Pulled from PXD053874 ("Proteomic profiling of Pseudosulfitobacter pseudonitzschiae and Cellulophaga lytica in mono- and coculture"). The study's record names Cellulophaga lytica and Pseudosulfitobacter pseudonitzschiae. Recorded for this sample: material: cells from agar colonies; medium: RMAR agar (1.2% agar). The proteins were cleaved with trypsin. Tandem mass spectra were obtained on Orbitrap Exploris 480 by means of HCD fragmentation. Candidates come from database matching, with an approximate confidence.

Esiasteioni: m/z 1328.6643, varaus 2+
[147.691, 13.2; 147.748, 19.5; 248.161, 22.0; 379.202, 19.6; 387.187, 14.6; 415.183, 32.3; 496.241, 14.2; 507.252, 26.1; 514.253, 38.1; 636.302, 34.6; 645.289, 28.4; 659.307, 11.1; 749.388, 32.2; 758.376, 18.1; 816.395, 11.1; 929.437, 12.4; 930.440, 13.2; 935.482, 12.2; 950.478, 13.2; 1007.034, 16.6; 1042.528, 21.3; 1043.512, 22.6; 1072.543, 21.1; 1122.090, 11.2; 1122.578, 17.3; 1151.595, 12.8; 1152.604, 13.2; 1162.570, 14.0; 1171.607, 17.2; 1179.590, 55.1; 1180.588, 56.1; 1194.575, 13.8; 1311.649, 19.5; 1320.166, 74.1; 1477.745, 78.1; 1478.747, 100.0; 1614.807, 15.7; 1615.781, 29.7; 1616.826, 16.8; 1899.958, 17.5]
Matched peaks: y2 +TK at 248.16; y3 +M at 379.20; y4 +Q at 507.25; y5 +E at 636.30; y6 +I at 749.39; y8 +SV at 935.48; y10 +QM at 1194.58; y13 +PSV at 1477.75; y14 +H at 1614.81; b4 at 415.18; b5 +V at 514.25; b6 +M at 645.29; b7 +L at 758.38; b9 +GN at 929.44; b10 +L at 1042.53; b11 +H at 1179.59; b5-H2O at 496.24; b11-NH3 at 1162.57; a4 at 387.19; a11 at 1151.60; parent-NH3²⁺ at 1320.17; b9 13C at 930.44; a11 13C at 1152.60; b11 13C at 1180.59; y13 13C at 1478.75
Plausible peptides:
1. EADVVMLGNLHPSVQMSVIEQMTK, probability 99%
Elemental formula: C113H190N30O37S3
Monoisotopic mass: 2655.3070 Da
Precursor mass error: +2.6 ppm
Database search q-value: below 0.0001
Source protein: PfkB domain protein (Celly_1249, F0RGP8)
Location: 117-140
Order not shown by the fragments: E1-V4, G8-N9, P12-V14, Q15-M16, S17-V18, T23-K24